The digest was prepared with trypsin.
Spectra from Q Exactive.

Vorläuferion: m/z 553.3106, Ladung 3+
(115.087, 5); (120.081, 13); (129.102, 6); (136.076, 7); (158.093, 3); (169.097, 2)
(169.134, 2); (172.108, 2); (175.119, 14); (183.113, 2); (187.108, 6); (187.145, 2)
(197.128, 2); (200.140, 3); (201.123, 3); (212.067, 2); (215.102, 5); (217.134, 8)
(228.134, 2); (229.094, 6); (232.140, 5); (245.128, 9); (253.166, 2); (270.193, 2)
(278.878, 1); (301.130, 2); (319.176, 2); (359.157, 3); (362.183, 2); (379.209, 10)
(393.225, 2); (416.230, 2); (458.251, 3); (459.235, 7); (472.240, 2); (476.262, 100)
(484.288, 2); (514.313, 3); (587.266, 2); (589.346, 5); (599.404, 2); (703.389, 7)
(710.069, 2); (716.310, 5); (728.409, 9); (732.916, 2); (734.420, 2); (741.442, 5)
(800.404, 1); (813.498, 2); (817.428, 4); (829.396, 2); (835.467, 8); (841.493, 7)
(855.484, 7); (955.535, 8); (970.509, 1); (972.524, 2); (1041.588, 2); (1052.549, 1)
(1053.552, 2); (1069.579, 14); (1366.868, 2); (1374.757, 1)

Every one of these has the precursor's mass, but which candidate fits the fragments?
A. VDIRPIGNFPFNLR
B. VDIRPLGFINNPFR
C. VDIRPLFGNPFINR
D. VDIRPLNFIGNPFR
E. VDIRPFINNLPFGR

E, which is VDIRPFINNLPFGR.

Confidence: secure, 99%
Explained peaks: {"y4": 476.262, "y1": 175.119, "b9": 1069.579, "immonium F": 120.081, "y3": 379.209, "internal PF": 245.128, "b6": 728.409, "b8": 955.535, "internal PF-CO": 217.134, "b7": 841.493, "y6": 703.389, "y4-NH3": 459.235, "a2": 187.108, "internal NN": 229.094, "y2": 232.140, "y5": 589.346, "b2": 215.102, "y7": 817.428, "y1-NH3": 158.093, "internal IRPF": 514.313, "internal IN-CO": 200.140, "y4-H2O": 458.251, "a7": 813.498, "y3-NH3": 362.183, "internal IR": 270.193, "b9-NH3 13C": 1053.552, "a9": 1041.588, "internal IN": 228.134, "b4": 484.288, "b9-NH3": 1052.549, "y7-NH3": 800.404}